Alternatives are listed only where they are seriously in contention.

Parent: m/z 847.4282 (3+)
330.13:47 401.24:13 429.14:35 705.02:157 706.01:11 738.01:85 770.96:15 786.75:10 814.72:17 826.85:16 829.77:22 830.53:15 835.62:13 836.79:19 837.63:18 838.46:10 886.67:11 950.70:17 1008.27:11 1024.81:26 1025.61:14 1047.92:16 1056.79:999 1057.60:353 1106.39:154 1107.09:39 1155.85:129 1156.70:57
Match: VMVVPDQVTDADM[+15.9949]VILAHDISQK (probable)
Modifications: oxidation on M13
Calculated mass: 2539.2662 Da
Precursor mass error: -1.4 ppm
Bond coverage: 3 of 22
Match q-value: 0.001
Protein: Ribonuclease Y (rny, A0A1M5SRB0)
Protein positions: 471-493
Protein's organism: Butyrivibrio fibrisolvens
Precursor neutral mass: 2539.263 Da
Order taken from the database: V1-M2, P5-K23
Annotated peaks: 1056.79 [y_19 2+], 705.02 [y_19 3+], 1106.39 [y_20 2+], 1155.85 [y_21 2+], 738.01 [y_20 3+], 330.13 [b_3], 429.14 [b_4]

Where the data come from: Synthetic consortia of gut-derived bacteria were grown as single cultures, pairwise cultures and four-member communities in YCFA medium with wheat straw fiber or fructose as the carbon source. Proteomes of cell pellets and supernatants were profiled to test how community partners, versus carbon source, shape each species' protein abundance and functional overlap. Conditions of this sample: medium: YCFA medium. For digestion, trypsin was used. Fragmented by CID. Fragment masses are of low resolution, good to about 0.5 m/z.